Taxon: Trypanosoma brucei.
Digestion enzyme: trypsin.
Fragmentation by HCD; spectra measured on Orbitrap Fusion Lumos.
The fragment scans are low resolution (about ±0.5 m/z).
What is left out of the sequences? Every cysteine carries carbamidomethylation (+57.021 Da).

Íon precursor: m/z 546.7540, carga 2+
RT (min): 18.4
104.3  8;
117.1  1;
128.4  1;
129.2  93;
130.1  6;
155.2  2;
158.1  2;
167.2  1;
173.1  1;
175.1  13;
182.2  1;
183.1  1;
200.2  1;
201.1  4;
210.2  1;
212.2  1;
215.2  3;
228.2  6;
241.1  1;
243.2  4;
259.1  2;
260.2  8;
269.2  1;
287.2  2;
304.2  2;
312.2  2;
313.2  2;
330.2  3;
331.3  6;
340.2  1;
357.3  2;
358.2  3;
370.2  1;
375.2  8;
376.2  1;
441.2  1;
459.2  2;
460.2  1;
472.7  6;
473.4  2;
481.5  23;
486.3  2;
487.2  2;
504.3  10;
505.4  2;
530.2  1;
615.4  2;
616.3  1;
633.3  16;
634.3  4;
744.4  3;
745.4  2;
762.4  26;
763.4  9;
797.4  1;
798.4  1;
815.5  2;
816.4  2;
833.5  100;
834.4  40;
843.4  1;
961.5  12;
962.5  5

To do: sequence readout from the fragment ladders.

The neutral mass calculated from the precursor m/z 546.7540 and charge 2+ is 1091.493 Da.

Series: y; read from: C-terminus; start: water plus a proton (19.018):
y1 175.1: +156.1 = R
y3 375.2: +200.1 = a gap (could be A + E, or L/I + S, or T + V, in either order)
y4 504.3: +129.1 = E
y5 633.3: +129.0 = E
y6 762.4: +129.1 = E
y7 833.5: +71.1 = A
y8 961.5: +128.0 = K/Q
The last y ion falls 131.0 short of MH+, which corresponds to M

b series, read from the N-terminus, starting from a proton (1.007):
b2 260.2: +259.2 = a gap (could be C(+57.02) + V, or K/Q + M, in either order)
b3 331.3: +71.1 = A

These singly charged ions give only part of the sequence: M(K/Q)AEEE[gap 200.1]R.

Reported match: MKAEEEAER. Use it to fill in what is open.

AE accounts for the 200.1 gap (calc. 200.080).
The peptide's calculated mass is 1091.492 Da.

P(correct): 99%
Annotation: y1-NH3 = 158.1; y1 = 175.1; b2-NH3 = 243.2; b2 = 260.2; b3-H2O = 313.2; b3 = 331.3; y3-NH3 = 358.2; y3 = 375.2; y3 isotope = 376.2; y8^2 = 481.5; y4-H2O = 486.3; y4 = 504.3; y4 isotope = 505.4; y5 = 633.3; y5 isotope = 634.3; y6-H2O = 744.4; y6 = 762.4; y6 isotope = 763.4; y7-NH3 = 816.4; y7 = 833.5; y7 isotope = 834.4; y8 = 961.5; y8 isotope = 962.5